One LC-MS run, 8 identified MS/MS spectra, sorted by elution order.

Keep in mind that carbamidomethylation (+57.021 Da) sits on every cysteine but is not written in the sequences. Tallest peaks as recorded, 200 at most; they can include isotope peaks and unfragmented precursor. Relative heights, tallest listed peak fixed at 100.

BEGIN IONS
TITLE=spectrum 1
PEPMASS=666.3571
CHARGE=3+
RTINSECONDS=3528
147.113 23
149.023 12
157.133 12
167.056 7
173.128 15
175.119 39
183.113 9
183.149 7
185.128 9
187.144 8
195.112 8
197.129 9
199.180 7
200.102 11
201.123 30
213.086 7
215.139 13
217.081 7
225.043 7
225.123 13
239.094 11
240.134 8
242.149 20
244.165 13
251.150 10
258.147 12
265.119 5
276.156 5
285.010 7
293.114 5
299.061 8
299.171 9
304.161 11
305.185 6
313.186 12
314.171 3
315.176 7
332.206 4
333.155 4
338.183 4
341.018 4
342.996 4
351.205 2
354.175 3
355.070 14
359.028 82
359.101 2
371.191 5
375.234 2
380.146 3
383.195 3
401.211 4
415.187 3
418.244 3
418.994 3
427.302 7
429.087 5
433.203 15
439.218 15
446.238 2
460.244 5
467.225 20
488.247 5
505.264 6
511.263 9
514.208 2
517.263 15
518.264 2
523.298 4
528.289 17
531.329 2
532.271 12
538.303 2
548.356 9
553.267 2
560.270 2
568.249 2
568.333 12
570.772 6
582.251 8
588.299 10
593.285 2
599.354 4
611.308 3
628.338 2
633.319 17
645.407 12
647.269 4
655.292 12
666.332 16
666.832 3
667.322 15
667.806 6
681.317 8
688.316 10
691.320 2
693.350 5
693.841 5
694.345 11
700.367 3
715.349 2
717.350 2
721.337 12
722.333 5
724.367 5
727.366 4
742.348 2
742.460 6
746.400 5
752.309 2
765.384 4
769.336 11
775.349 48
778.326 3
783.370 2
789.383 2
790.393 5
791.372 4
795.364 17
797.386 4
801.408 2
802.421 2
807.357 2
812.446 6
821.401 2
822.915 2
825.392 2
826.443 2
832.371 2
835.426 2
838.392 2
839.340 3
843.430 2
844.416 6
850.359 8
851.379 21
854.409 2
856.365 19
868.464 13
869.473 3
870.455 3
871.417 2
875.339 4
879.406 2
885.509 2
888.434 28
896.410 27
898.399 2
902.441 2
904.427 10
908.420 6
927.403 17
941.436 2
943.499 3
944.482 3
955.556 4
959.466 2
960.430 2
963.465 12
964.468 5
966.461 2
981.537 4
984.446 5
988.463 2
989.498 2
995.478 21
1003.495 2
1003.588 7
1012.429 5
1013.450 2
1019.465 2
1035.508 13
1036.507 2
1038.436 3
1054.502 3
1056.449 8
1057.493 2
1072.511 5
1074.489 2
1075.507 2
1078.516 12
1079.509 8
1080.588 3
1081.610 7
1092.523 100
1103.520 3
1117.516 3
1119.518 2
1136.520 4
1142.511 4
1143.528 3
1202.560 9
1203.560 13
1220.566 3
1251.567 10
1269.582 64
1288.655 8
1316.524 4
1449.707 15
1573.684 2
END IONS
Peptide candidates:
1. KKPPPPPIM[+15.9949]VTNVDYER	very likely, 90%
Monoisotopic mass: 1996.0452 Da
Precursor mass error: +2.1 ppm
Bond coverage: 12 of 16
Ions assigned:
* 175.119 = y1
* 304.161 = y2
* 467.225 = y3
* 531.329 = b5-NH3
* 548.356 = b5
* 582.251 = y4
* 645.407 = b6
* 681.317 = y5
* 742.460 = b7
* 795.364 = y6
* 896.410 = y7
* 995.478 = y8
* 1078.516 = y9-CH4SO
* 1079.509 = y9-CH4SO isotope
* 1142.511 = y9
* 1288.655 = y11-CH4SO
* 1449.707 = y12

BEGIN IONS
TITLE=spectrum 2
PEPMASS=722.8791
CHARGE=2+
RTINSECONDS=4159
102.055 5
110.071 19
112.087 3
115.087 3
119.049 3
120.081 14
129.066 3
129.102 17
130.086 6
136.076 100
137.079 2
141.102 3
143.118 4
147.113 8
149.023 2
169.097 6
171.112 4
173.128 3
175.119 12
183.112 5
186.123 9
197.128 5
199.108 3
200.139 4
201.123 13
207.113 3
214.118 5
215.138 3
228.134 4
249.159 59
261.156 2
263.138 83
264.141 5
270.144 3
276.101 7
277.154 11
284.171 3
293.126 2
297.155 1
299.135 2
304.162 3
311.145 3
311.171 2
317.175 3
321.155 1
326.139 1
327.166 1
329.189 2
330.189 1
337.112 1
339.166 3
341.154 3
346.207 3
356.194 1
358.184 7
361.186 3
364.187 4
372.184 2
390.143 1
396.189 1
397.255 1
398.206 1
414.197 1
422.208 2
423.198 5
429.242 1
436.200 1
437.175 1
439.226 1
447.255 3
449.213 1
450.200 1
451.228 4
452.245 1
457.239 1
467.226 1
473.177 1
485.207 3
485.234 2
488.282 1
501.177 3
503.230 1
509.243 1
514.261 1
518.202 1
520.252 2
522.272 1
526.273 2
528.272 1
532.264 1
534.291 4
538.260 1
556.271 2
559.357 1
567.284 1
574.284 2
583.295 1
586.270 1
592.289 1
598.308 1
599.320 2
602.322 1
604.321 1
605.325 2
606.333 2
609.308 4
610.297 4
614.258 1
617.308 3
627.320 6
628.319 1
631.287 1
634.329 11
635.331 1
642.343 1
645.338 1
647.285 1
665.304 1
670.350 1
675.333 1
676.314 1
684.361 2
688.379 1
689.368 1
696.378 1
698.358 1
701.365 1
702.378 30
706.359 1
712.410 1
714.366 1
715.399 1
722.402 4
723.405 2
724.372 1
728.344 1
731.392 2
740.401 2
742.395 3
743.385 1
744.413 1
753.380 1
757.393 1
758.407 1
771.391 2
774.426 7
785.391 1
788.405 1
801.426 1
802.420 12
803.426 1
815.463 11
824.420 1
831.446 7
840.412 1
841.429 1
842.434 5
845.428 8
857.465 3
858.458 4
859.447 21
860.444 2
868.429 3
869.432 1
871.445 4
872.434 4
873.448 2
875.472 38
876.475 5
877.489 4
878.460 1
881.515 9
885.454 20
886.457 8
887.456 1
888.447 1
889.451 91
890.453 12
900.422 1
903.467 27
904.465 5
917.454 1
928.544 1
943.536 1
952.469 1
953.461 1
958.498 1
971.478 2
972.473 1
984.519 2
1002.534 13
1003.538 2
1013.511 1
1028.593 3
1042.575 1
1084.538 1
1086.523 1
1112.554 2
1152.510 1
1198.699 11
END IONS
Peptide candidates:
1. NVFIEATGTDLHK	very likely, 90%
Monoisotopic mass: 1443.7358 Da
Precursor mass error: +5.4 ppm
Bond coverage: 9 of 12
Ions assigned:
* 102.055 = Imm-E
* 110.071 = Imm-H
* 120.081 = Imm-F
* 129.102 = y1-H2O
* 130.086 = y1-NH3
* 147.113 = y1
* 186.123 = a2
* 214.118 = b2
* 284.171 = y2
* 327.166 = y6-NH3++
* 361.186 = b3
* 397.255 = y3
* 457.239 = b4-NH3
* 670.350 = y6
* 714.366 = precursor-NH3++
* 753.380 = y7-H2O
* 757.393 = b7-H2O
* 771.391 = y7
* 824.420 = y8-H2O
* 842.434 = y8
* 953.461 = y9-H2O
* 971.478 = y9
* 972.473 = y9 isotope

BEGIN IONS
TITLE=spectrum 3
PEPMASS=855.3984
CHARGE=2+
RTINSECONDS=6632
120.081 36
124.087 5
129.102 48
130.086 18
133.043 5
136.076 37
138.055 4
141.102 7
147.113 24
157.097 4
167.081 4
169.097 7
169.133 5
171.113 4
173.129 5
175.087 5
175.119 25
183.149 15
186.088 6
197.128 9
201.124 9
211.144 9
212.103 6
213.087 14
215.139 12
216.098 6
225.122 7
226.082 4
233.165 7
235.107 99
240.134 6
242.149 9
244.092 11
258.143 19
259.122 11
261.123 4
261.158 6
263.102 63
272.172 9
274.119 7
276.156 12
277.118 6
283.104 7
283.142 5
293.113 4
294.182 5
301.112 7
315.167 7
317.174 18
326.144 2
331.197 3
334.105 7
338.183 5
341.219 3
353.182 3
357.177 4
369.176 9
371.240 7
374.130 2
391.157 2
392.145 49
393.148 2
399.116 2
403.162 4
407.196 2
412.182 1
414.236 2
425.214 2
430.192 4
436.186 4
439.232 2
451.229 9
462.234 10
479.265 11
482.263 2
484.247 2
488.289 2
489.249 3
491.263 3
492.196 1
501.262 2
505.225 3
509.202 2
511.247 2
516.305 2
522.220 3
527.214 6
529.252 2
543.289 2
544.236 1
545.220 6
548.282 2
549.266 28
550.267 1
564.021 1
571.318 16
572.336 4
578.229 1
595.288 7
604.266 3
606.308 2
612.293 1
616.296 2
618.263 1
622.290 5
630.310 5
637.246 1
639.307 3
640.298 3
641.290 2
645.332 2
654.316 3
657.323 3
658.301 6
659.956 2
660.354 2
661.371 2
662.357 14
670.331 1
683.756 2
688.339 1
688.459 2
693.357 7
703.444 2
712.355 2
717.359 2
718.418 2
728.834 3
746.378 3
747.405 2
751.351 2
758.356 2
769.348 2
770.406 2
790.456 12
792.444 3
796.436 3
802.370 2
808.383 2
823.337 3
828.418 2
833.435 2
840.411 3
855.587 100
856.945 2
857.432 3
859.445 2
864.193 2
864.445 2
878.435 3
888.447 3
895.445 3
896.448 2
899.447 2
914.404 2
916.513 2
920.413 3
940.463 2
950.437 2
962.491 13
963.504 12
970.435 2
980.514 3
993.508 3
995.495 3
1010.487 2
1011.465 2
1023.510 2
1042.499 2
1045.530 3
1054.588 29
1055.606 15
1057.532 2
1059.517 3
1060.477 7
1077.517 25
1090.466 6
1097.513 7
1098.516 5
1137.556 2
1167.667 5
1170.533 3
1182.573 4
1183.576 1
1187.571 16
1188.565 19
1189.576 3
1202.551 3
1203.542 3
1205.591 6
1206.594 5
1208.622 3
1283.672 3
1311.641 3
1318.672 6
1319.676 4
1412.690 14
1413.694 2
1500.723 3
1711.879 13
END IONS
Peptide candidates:
1. DFELQDGDKLSWEK	very likely, 90%
Monoisotopic mass: 1708.7944 Da
Precursor mass error: -7.1 ppm
Bond coverage: 11 of 13
Ions assigned:
* 120.081 = Imm-F
* 129.102 = y1-H2O
* 130.086 = y1-NH3
* 147.113 = y1
* 173.129 = internal LS-CO
* 201.124 = internal LS
* 216.098 = internal QD-CO
* 235.107 = a2
* 242.149 = internal LQ
* 244.092 = internal QD
* 258.143 = y2-H2O
* 263.102 = b2
* 274.119 = internal SW
* 276.156 = y2
* 277.118 = internal FE
* 301.112 = internal QDG
* 357.177 = internal LQD
* 374.130 = b3-H2O
* 392.145 = b3
* 393.148 = b3 isotope
* 403.162 = internal SWE
* 414.236 = internal GDKL
* 462.234 = y3
* 505.225 = b4
* 549.266 = y4
* 550.267 = y4 isotope
* 645.332 = y5-NH3
* 662.357 = y5
* 790.456 = y6
* 888.447 = y7-NH3
* 962.491 = y8
* 1059.517 = y9-H2O
* 1060.477 = y9-NH3
* 1077.517 = y9
* 1187.571 = y10-H2O
* 1188.565 = y10-NH3
* 1189.576 = y10-NH3 isotope
* 1205.591 = y10
* 1206.594 = y10 isotope
* 1318.672 = y11
* 1319.676 = y11 isotope

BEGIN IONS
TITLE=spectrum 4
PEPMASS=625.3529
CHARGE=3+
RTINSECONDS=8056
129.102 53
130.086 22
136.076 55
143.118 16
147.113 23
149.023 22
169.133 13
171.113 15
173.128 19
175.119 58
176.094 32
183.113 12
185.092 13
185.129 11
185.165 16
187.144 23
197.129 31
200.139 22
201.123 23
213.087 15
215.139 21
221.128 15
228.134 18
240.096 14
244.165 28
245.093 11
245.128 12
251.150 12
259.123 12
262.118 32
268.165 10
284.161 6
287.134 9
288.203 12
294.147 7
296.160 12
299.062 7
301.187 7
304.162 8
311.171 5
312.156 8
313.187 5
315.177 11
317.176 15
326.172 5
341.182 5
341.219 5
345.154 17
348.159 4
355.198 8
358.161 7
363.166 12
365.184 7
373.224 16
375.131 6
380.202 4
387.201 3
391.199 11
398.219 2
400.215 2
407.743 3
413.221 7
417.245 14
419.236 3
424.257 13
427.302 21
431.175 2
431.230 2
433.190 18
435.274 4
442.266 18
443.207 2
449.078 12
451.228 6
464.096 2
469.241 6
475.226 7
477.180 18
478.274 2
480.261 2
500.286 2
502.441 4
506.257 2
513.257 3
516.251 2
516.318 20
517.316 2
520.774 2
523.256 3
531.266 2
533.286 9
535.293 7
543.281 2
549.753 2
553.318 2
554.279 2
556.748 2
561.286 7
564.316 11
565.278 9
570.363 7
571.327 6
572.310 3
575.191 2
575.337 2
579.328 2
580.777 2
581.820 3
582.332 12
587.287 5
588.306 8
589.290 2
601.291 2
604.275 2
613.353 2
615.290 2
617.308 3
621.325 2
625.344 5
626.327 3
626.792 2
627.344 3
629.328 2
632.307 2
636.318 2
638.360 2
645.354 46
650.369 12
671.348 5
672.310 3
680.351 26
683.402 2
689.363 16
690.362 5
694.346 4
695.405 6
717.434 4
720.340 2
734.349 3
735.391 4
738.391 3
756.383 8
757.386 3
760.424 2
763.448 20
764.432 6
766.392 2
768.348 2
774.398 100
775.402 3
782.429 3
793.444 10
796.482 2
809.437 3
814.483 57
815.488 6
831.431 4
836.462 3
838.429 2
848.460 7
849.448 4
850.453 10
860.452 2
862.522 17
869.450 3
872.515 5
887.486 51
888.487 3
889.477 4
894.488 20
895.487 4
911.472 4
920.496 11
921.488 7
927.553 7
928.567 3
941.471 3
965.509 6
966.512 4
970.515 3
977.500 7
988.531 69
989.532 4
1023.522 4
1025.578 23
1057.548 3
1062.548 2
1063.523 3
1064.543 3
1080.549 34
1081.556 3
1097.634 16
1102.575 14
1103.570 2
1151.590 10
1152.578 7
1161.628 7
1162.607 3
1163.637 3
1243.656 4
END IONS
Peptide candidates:
1. QLASSIISM[+15.9949]LPFKPTPK	very likely, 90%
Monoisotopic mass: 1873.0383 Da
Precursor mass error: -0.8 ppm
Bond coverage: 10 of 16
Ions assigned:
* 129.102 = y1-H2O
* 130.086 = y1-NH3
* 147.113 = y1
* 244.165 = y2
* 296.160 = b3-NH3
* 313.187 = b3
* 400.215 = b4
* 407.743 = y7++
* 424.257 = y4-H2O
* 442.266 = y4
* 469.241 = b5-H2O
* 570.363 = y5
* 572.310 = y10-H2O++
* 582.332 = b6-H2O
* 695.405 = b7-H2O
* 717.434 = y6
* 782.429 = b8-H2O
* 796.482 = y7-H2O
* 814.483 = y7
* 815.488 = y7 isotope
* 927.553 = y8
* 1097.634 = y10-CH4SO
* 1161.628 = y10

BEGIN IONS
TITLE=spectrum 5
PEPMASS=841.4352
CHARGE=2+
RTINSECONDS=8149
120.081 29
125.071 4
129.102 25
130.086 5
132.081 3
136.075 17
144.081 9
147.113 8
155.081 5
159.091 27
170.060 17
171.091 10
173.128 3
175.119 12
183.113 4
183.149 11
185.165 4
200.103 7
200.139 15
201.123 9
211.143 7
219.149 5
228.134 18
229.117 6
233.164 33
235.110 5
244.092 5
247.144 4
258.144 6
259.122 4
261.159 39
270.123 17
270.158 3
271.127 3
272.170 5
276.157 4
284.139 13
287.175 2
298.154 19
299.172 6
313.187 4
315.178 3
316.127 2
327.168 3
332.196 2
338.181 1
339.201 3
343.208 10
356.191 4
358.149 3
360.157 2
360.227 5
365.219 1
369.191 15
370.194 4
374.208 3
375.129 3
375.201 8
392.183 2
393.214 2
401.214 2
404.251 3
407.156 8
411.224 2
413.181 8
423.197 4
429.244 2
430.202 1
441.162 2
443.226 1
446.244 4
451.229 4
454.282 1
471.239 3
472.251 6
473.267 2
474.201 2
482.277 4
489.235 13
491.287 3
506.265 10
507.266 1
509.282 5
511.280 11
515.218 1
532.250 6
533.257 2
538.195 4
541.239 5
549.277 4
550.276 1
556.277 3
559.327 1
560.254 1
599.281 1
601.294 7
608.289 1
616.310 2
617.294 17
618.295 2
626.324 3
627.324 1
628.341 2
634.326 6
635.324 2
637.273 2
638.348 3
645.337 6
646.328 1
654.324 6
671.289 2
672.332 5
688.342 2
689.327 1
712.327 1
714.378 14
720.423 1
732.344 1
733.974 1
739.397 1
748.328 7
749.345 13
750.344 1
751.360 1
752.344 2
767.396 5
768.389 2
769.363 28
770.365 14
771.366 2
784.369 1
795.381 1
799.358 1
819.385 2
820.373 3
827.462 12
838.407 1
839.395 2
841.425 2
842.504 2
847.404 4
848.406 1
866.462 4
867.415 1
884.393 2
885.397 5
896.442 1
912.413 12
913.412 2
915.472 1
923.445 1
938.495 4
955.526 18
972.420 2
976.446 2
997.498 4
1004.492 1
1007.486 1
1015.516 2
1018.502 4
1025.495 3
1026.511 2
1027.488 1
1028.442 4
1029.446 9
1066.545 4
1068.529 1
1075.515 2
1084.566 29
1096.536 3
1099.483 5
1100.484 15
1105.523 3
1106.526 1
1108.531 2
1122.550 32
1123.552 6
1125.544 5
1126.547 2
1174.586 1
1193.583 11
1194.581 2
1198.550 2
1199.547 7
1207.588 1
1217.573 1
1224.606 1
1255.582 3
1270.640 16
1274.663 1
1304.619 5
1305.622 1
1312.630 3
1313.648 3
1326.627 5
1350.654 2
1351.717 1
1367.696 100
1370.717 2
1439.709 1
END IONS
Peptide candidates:
1. WKPWEQLIEEAPR	near certain, 99%
Monoisotopic mass: 1680.8624 Da
Precursor mass error: -3.9 ppm
Bond coverage: 11 of 12
Ions assigned:
* 159.091 = Imm-W
* 175.119 = y1
* 272.170 = y2
* 298.154 = b2-NH3
* 315.178 = b2
* 343.208 = y3
* 413.181 = internal PWE
* 472.251 = y4
* 541.239 = internal PWEQ
* 601.294 = y5
* 654.324 = internal PWEQL
* 714.378 = y6
* 739.397 = y12-H2O++
* 827.462 = y7
* 938.495 = y8-NH3
* 955.526 = y8
* 1066.545 = y9-H2O
* 1084.566 = y9
* 1270.640 = y10
* 1367.696 = y11

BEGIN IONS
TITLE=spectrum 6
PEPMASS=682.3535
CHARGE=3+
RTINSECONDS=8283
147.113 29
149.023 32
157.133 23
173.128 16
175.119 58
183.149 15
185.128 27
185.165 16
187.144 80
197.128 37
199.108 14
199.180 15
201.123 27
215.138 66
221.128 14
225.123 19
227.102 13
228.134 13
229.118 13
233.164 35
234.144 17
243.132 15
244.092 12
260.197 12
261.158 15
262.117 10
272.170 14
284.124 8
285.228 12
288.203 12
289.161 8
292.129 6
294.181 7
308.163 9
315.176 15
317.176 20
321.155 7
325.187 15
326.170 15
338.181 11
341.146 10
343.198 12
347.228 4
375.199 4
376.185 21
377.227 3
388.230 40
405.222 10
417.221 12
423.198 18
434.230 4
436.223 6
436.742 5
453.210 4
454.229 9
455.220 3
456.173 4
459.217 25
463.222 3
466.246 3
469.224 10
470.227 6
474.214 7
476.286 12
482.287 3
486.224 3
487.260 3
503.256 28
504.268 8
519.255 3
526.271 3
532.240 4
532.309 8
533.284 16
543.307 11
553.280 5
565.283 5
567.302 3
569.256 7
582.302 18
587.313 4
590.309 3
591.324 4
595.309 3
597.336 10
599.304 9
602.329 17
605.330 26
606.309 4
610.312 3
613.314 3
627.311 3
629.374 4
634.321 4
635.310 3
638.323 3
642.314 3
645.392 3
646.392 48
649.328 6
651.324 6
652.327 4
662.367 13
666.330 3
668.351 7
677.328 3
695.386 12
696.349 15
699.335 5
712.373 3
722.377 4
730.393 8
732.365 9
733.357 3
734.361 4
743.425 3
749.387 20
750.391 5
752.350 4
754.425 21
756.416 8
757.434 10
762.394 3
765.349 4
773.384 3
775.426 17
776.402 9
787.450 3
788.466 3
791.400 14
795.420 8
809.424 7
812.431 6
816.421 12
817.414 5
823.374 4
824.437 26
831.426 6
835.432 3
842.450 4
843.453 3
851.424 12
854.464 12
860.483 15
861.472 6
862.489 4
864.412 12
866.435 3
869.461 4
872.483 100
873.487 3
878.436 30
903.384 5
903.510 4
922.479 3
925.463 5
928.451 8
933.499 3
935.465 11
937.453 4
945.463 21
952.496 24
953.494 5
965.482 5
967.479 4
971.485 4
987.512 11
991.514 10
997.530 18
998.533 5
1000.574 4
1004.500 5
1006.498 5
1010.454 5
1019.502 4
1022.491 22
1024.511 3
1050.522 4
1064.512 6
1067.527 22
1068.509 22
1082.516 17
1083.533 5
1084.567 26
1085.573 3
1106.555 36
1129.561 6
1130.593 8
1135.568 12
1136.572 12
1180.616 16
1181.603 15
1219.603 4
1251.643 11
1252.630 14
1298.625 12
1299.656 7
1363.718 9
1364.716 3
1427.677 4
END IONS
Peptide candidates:
1. TLPGLHQYLGTDFVDVGGR	near certain, 99%
Monoisotopic mass: 2044.0378 Da
Precursor mass error: +0.4 ppm
Bond coverage: 13 of 18
Ions assigned:
* 175.119 = y1
* 187.144 = a2
* 197.128 = b2-H2O
* 215.138 = b2
* 289.161 = y3
* 294.181 = b3-H2O
* 375.199 = y7++
* 388.230 = y4
* 405.222 = internal PGLH
* 482.287 = b5
* 486.224 = y5-NH3
* 503.256 = y5
* 533.284 = internal PGLHQ
* 582.302 = b11-H2O++
* 591.324 = b11++
* 602.329 = y6
* 696.349 = internal PGLHQY
* 722.377 = b13++
* 730.393 = b7-NH3
* 732.365 = y7-NH3
* 749.387 = y7
* 750.391 = y7 isotope
* 773.384 = y14-H2O++
* 864.412 = y8
* 965.482 = y9
* 1022.491 = y10
* 1135.568 = y11
* 1136.572 = y11 isotope
* 1298.625 = y12

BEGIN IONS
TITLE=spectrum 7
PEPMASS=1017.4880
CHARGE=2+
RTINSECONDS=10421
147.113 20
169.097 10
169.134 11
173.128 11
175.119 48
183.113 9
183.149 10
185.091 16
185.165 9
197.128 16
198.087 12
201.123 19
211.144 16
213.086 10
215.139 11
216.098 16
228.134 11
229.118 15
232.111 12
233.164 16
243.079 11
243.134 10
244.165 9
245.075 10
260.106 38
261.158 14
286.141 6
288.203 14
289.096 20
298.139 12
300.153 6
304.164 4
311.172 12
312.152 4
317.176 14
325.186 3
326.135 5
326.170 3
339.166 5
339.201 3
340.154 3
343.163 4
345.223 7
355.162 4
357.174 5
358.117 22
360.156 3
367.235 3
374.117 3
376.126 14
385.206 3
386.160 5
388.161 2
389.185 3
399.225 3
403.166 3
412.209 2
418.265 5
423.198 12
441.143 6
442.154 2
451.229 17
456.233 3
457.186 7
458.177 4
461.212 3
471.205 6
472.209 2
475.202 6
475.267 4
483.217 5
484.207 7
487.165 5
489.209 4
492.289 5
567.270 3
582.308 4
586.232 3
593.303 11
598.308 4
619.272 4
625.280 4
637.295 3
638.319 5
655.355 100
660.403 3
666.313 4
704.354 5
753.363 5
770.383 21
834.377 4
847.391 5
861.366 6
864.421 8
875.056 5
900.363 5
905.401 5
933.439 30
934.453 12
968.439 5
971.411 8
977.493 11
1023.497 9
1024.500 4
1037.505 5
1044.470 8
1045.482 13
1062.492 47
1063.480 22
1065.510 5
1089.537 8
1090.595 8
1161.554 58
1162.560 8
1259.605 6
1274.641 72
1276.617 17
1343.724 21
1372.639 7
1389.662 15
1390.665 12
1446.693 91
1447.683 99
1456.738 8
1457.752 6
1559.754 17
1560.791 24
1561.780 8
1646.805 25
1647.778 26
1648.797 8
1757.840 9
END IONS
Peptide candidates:
1. VCQSIGDLVEYDYFGLR	near certain, 99%
Monoisotopic mass: 2032.9564 Da
Precursor mass error: +2.5 ppm
Bond coverage: 15 of 16
Ions assigned:
* 173.128 = internal SI-CO
* 175.119 = y1
* 183.113 = internal SI-H2O
* 198.087 = internal QS-H2O
* 201.123 = internal SI
* 216.098 = internal QS
* 229.118 = internal DL
* 232.111 = a2
* 260.106 = b2
* 286.141 = internal IGD
* 288.203 = y2
* 289.096 = internal CQ
* 345.223 = y3
* 358.117 = internal CQS-H2O
* 376.126 = internal CQS
* 385.206 = internal GDLV
* 388.161 = b3
* 399.225 = internal IGDL
* 457.186 = b4-H2O
* 458.177 = b4-NH3
* 475.202 = b4
* 475.267 = y4-NH3
* 489.209 = internal CQSI
* 492.289 = y4
* 638.319 = y5-NH3
* 655.355 = y5
* 753.363 = y6-NH3
* 770.383 = y6
* 933.439 = y7
* 1044.470 = y8-H2O
* 1062.492 = y8
* 1161.554 = y9
* 1162.560 = y9 isotope
* 1274.641 = y10
* 1372.639 = y11-NH3
* 1389.662 = y11
* 1390.665 = y11 isotope
* 1446.693 = y12
* 1559.754 = y13
* 1646.805 = y14
* 1757.840 = y15-NH3

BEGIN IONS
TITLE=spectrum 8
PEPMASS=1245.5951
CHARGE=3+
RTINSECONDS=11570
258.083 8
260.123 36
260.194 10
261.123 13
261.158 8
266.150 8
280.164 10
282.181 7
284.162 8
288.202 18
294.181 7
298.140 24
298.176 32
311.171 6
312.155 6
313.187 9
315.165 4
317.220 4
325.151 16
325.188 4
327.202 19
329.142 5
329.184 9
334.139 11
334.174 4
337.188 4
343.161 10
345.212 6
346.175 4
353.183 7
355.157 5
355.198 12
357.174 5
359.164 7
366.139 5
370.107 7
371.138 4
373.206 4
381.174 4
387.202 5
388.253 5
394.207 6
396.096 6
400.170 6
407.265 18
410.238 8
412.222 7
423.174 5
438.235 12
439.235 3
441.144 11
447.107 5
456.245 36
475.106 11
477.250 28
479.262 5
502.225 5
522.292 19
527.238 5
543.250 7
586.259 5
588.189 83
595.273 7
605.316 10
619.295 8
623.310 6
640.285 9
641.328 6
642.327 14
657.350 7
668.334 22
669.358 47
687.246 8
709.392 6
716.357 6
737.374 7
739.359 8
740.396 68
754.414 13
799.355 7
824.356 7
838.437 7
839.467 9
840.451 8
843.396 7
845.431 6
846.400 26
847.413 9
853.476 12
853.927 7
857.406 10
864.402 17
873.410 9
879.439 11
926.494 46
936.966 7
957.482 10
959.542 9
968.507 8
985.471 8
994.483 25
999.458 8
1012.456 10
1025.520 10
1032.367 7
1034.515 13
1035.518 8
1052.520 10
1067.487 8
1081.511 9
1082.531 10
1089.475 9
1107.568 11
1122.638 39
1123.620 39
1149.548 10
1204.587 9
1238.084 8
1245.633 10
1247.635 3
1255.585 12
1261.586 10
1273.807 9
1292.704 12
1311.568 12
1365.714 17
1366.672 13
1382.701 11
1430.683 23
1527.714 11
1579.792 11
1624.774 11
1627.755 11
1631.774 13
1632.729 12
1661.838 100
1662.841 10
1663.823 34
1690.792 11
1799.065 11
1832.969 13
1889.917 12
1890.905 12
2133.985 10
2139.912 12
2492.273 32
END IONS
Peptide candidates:
1. TGTLTPLSSQQLVDCAGDHECVENPVSVAFDFIK	very likely, 90%
Monoisotopic mass: 3733.7604 Da
Precursor mass error: +0.8 ppm
Bond coverage: 12 of 33
Ions assigned:
* 260.123 = b3
* 260.194 = y2
* 266.150 = internal PVS-H2O
* 280.164 = internal PLS-H2O
* 284.162 = internal PVS
* 298.176 = internal PLS
* 311.171 = internal NPV
* 325.151 = internal VEN-H2O
* 334.139 = internal AFD
* 343.161 = internal VEN
* 345.212 = a4
* 355.198 = b4-H2O
* 373.206 = b4
* 407.265 = y3
* 456.245 = b5-H2O
* 522.292 = y4
* 641.328 = internal PLSSQQ
* 669.358 = y5
* 740.396 = y6
* 839.467 = y7
* 840.451 = b9-H2O
* 926.494 = y8
* 968.507 = b10-H2O
* 1067.487 = y19++
* 1365.714 = y12
* 1624.774 = y14
* 2133.985 = y19

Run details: Species: Schistosoma mansoni. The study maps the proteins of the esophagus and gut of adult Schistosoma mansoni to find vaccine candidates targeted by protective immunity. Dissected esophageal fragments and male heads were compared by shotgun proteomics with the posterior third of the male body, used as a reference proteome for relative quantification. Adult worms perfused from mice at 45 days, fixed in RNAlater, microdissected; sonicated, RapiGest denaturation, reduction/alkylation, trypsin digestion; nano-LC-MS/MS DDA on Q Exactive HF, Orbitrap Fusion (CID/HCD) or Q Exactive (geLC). Sample conditions: material: male posterior third (back end); time: adult, 45 days after mouse infection; sex: male. The proteins were cleaved with trypsin.